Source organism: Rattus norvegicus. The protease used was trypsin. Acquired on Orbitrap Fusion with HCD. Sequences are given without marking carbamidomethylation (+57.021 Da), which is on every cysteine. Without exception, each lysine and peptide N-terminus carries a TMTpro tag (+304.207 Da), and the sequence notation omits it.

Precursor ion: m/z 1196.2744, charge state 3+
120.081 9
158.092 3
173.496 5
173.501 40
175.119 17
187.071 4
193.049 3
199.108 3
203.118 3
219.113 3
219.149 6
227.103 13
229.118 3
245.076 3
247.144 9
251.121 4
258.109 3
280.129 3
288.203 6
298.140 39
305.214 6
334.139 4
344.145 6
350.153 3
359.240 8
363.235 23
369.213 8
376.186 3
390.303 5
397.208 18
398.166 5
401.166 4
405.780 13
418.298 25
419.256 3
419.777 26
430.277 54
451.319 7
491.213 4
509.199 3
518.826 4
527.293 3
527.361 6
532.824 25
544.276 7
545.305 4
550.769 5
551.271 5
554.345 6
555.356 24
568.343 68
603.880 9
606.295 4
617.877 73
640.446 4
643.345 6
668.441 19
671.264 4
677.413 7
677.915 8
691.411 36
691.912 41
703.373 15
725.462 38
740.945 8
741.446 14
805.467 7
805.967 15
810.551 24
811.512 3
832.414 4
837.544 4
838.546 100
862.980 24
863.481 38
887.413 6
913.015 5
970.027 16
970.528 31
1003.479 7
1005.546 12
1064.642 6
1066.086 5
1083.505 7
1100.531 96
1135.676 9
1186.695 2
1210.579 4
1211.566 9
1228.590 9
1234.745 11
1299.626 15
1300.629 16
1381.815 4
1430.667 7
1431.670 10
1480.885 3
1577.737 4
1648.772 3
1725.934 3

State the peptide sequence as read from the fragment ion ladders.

Precursor: m/z 1196.2744; charge: 3+; neutral mass: 3585.801 Da.

Here is the y series, read from the C-terminus and starting from water plus a proton (19.018):
y1 175.119: +156.101 = R
y2 288.203: +113.084 = L/I
y3 359.240: +71.037 = A
y4 430.277: +71.037 = A
y5 545.305: +115.028 = D
y7 703.373: +158.068 = possibly A + S, or G + T
y8 832.414: +129.041 = E
y10 1003.479: +171.065 = possibly G + N
y11 1100.531: +97.052 = P
y12 1228.590: +128.059 = Q
y13 1299.626: +71.036 = A
y14 1430.667: +131.041 = M
y15 1577.737: +147.070 = F
y16 1648.772: +71.035 = A
End of the y ladder to MH+: 1938.04 = residues not identified by this step

b series, N-terminal residue first, counted from a proton (1.007):
b1 418.298: +417.291 = L/I with the terminal +304.21
b2 555.356: +137.058 = H
b3 668.441: +113.085 = L/I
b4 725.462: +57.021 = G
b5 838.546: +113.084 = L/I
b7 1064.642: +226.096 = possibly E + P
b8 1135.676: +71.034 = A
b9 1234.745: +99.069 = V
b10 1381.815: +147.070 = F
b11 1480.885: +99.070 = V

b 1480.885 plus y 1648.772 differs from the neutral mass plus two protons by 458.16 = residues not identified by this step

That gives LHLGL[226.096]AVFV[458.16]AFMAQP[171.065]E[158.068]DAALR; these steps do not settle the rest. L stands for leucine or isoleucine, which have the same mass.

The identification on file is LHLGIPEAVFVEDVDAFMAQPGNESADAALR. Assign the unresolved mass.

226.096 = PE (calculated 226.095)
458.16 = EDVD (calculated 458.165)
171.065 = GN (calculated 171.064)
158.068 = SA (calculated 158.069)
Peptide mass: 3585.810 Da (calculated).

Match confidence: 99%
Peak assignments: {"b5": 838.546, "y11": 1100.531, "b9²⁺": 617.877, "b8²⁺": 568.343, "y4": 430.277, "b10²⁺ iso1": 691.912, "internal PEA": 298.140, "b4": 725.462, "b13²⁺ iso1": 863.481, "b10²⁺": 691.411, "b15²⁺ iso1": 970.528, "b5²⁺": 419.777, "b1": 418.298, "b7²⁺": 532.824, "a5": 810.551, "b13²⁺": 862.980, "b2": 555.356, "b4²⁺": 363.235, "b3": 668.441, "internal GIPE": 397.208, "y1": 175.119, "b15²⁺": 970.027, "y13 iso1": 1300.629, "y7": 703.373, "y13": 1299.626, "b11²⁺ iso1": 741.446, "internal PE": 227.103, "b16²⁺": 1005.546, "b9": 1234.745, "y14 iso1": 1431.670, "y12": 1228.590, "y12-NH3": 1211.566, "immonium F": 120.081, "b8": 1135.676, "internal VF": 247.144, "y3": 359.240, "b11²⁺": 740.945, "y14": 1430.667, "y11-NH3": 1083.505, "internal PEAVF": 544.276, "y10": 1003.479, "b12²⁺": 805.467, "a2": 527.361, "internal VED": 344.145, "y2": 288.203, "b7": 1064.642, "internal PEAVFV": 643.345, "cleaved tag": 305.214, "internal VF-CO": 219.149, "internal PGNE": 398.166, "y11²⁺ iso1": 551.271, "y11²⁺": 550.769, "a1": 390.303, "internal DAF": 334.139, "internal FVED": 491.213, "b10": 1381.815, "y8": 832.414, "internal DA": 187.071, "internal DVDA": 401.166, "a3": 640.446, "y15": 1577.737, "y12-H2O": 1210.579, "y5": 545.305, "internal PE-CO": 199.108, "internal ED": 245.076, "internal ADA": 258.109, "internal AFM": 350.153, "internal PEA-H2O": 280.129, "b11": 1480.885, "internal VE": 229.118, "internal AF": 219.113, "y16": 1648.772, "y1-NH3": 158.092, "y5-H2O": 527.293, "internal FVE": 376.186}